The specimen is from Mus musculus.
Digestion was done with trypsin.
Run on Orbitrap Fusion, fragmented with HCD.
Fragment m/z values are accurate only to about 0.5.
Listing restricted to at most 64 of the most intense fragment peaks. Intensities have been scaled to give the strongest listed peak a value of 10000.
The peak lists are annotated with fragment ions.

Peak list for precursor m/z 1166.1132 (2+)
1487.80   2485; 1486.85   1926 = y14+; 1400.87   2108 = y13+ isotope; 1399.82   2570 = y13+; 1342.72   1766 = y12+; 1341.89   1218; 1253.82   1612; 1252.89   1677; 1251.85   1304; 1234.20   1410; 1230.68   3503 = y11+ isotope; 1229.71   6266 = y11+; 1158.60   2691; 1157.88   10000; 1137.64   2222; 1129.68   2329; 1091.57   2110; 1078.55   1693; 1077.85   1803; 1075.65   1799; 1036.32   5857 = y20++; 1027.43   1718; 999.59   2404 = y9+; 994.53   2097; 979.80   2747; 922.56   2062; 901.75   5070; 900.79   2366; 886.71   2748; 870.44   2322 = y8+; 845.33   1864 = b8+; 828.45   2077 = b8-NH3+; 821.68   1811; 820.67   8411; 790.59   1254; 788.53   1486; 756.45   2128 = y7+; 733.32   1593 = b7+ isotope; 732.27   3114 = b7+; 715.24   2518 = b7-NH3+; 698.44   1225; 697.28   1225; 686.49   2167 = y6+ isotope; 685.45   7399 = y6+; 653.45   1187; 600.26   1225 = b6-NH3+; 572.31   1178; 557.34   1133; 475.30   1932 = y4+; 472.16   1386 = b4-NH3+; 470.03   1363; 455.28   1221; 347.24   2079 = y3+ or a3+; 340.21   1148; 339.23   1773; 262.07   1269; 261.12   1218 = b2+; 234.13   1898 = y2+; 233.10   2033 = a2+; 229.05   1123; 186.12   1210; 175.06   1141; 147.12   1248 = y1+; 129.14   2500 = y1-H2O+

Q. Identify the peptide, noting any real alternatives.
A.
#1 IFNNGADLSGITEENAPLKLSK (confidence 0.99)

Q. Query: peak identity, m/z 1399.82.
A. The ion y13+ gives the peak at m/z 1399.82; it corresponds to the last 13 residues (GITEENAPLKLSK), charge 1+.

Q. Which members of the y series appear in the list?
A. y1, y2, y4, y6, y7, y8, y9, y11, y12, y13, y14 and y20.

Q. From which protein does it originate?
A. Alpha-1-antitrypsin 1-2 (Serpina1b, P22599), residues 329 to 350 (other genes whose proteins hold it: 1).